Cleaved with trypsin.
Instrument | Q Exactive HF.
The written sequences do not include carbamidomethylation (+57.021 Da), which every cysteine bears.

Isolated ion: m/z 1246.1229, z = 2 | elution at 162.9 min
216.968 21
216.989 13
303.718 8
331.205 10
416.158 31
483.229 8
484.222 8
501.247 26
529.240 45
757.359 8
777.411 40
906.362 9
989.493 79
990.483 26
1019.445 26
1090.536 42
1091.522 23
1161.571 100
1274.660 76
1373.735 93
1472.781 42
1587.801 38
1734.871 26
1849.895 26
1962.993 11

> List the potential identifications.
- IN[+0.9840]GGWLDFDVVIATPDMMAIVGR (probable, 95%)

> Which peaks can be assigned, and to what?
331.205 = y3 | 777.411 = y7 | 989.493 = y9 | 1090.536 = y10 | 1161.571 = y11 | 1274.660 = y12 | 1373.735 = y13 | 1472.781 = y14 | 1587.801 = y15 | 1734.871 = y16 | 1849.895 = y17 | 1962.993 = y18 | 529.240 = b5 | 757.359 = b7 | 1019.445 = b9 | 501.247 = a5 | 416.158 = int. N[+0.9840]GGW

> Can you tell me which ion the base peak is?
m/z 1161.571 is due to y11, that is, the last 11 residues (ATPDMMAIVGR), charge 1+.